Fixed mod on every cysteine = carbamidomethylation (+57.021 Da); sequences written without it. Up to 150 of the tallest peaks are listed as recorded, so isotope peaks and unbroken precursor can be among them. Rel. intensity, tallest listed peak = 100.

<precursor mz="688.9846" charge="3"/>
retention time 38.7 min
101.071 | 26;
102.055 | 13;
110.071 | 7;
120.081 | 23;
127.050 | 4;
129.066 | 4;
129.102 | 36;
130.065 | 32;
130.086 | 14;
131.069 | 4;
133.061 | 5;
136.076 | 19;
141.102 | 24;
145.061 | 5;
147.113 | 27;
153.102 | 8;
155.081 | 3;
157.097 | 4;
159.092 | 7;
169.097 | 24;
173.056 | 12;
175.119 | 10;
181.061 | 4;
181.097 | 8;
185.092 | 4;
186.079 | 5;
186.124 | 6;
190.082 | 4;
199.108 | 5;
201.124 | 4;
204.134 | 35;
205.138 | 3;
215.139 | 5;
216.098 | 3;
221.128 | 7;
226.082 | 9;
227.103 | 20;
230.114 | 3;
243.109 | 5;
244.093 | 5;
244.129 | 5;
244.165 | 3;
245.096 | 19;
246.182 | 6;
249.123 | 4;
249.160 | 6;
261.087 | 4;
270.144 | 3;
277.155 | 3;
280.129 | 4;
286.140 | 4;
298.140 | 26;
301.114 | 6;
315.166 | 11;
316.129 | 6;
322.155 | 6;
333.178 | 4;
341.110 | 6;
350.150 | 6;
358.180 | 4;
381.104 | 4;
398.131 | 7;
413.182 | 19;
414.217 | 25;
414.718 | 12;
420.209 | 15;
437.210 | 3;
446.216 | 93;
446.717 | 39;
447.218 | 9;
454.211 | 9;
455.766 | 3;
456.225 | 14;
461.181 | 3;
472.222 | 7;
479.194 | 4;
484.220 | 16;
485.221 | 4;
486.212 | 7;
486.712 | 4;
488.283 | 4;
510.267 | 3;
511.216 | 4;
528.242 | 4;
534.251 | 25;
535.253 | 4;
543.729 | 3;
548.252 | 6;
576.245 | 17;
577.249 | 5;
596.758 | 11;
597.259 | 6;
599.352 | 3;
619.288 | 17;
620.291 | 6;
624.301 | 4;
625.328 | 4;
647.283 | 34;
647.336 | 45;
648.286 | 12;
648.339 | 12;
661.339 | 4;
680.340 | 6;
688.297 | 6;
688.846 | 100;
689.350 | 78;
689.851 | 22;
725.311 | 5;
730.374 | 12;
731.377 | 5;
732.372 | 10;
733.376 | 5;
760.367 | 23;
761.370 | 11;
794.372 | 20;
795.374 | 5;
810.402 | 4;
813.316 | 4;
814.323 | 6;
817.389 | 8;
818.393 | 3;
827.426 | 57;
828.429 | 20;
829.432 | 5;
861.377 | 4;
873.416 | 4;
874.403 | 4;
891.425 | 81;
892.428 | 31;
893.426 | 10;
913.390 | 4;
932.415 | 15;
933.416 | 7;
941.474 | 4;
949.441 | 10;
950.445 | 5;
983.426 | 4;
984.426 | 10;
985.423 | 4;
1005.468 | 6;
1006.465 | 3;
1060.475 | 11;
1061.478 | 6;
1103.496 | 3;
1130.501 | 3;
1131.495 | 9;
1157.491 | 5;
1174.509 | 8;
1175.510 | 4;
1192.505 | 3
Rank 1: APEWYIGDQNPM(ox)LNSEGK
Confidence in the match: almost certain
Calculated mass: 2063.9259 Da
Matched intensity: 69%
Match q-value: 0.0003
Measured neutral mass: 2063.932 Da
Labelled peaks: 446.216 = y8++, 891.425 = y8, 827.426 = y8-CH4SO, 647.336 = y6, 446.717 = y8++ isotope, 129.102 = y1-H2O, 204.134 = y2, 647.283 = b5, 892.428 = y8 isotope, 147.113 = y1, 298.140 = b3, 101.071 = Imm-Q, 534.251 = y5, 414.217 = y8-CH4SO++, 141.102 = a2, 169.097 = b2, 760.367 = b6, 227.103 = internal PE, 828.429 = y8-CH4SO isotope, 794.372 = y7, 413.182 = internal PEW, 136.076 = Imm-Y, 245.096 = internal PM(ox), 576.245 = internal PEWY, 619.288 = a5, 484.220 = b4, 932.415 = b8, 420.209 = y4, 130.086 = y1-NH3, 456.225 = a4, 102.055 = Imm-E, 173.056 = internal GD, 730.374 = y7-CH4SO, 414.718 = y8-CH4SO++ isotope, 648.286 = b5 isotope, 648.339 = y6 isotope, 315.166 = y3-H2O, 1060.475 = b9, 761.370 = b6 isotope, 893.426 = y8 2nd isotope, 732.372 = a6, 447.218 = y8++ 2nd isotope, 1174.509 = b10, 817.389 = b7, 933.416 = b8 isotope, 159.092 = Imm-W, 472.222 = internal NPM(ox)L, 1005.468 = y9, 322.155 = internal WY-CO, 350.150 = internal WY, 186.124 = y2-H2O, 688.297 = internal PM(ox)LNSE, 620.291 = a5 isotope, 249.160 = internal YI-CO, 1061.478 = b9 isotope, 301.114 = internal GDQ, 316.129 = internal EW, 199.108 = internal PE-CO, 577.249 = internal PEWY isotope, 731.377 = y7-CH4SO isotope, 733.376 = a6 isotope, 1157.491 = b10-NH3, 243.109 = internal QN, 795.374 = y7 isotope, 244.093 = internal DQ, 829.432 = y8-CH4SO 2nd isotope, 145.061 = internal GD-CO, 333.178 = y3, 358.180 = internal PM(ox)L, 286.140 = internal IGD, 535.253 = y5 isotope, 873.416 = y8-H2O, 941.474 = y9-CH4SO, 874.403 = y8-NH3, 1175.510 = b10 isotope, 280.129 = b3-H2O, 479.194 = internal EWY, 485.221 = b4 isotope, 818.393 = b7 isotope, 216.098 = internal DQ-CO, 437.210 = y8-H2O++, 461.181 = internal EWY-H2O, 270.144 = a3, 205.138 = y2 isotope, 1006.465 = y9 isotope, 277.155 = internal YI

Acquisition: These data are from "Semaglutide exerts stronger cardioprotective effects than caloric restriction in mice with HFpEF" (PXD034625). Species sampled: Mus musculus. Sample conditions: material: blood plasma. The enzyme used for digestion was trypsin. Peptide fragmentation: HCD.